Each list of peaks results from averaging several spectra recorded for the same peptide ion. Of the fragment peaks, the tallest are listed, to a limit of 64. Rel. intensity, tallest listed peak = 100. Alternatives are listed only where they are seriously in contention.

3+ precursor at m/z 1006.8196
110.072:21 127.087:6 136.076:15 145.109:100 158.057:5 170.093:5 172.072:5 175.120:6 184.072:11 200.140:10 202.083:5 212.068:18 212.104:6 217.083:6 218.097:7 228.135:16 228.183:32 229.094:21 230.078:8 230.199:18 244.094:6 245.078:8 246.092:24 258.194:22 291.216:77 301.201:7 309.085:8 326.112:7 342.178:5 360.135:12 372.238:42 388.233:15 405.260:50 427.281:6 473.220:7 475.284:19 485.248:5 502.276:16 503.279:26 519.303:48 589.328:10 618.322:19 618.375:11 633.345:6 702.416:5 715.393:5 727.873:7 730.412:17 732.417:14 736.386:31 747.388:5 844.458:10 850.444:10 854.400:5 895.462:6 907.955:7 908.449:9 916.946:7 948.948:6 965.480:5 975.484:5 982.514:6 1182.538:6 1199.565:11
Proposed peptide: (itraq4)-INMNINMNDDIDK(itraq4)GC(cam)SYNVNNK(itraq4)
Assignment confidence: confident
Also possible: none
Theoretical neutral mass: 3017.4370 Da
Bond coverage: 16 of 21
Assignments: {"cleaved tag": 145.109, "y1": 291.216, "y2": 405.260, "y3": 519.303, "b2": 372.238, "y10++": 736.386, "b3": 503.279, "NM internal": 246.092, "b1": 258.194, "NN internal": 229.094, "a3": 475.284, "a1": 230.199, "b5": 730.412, "NI internal": 228.135, "y3-NH3": 502.276, "y2-NH3": 388.233, "immonium Y": 136.076, "y5": 732.417, "NMN internal": 360.135, "y4": 618.375, "y9": 1199.565, "NI-CO internal": 200.140, "b6": 844.458, "y12++": 850.444, "y13++ isotope": 908.449, "ND internal": 230.078, "y10-NH3++": 727.873, "y13++": 907.955, "NM-CO internal": 218.097, "NMNI internal": 473.220, "y9-NH3": 1182.538, "y7": 982.514, "y5-NH3": 715.393, "a5": 702.416, "b7": 975.484, "ND-CO internal": 202.083, "NIN internal": 342.178}

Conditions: The sample material stems from Plasmodium falciparum. Fragment ions were generated by HCD.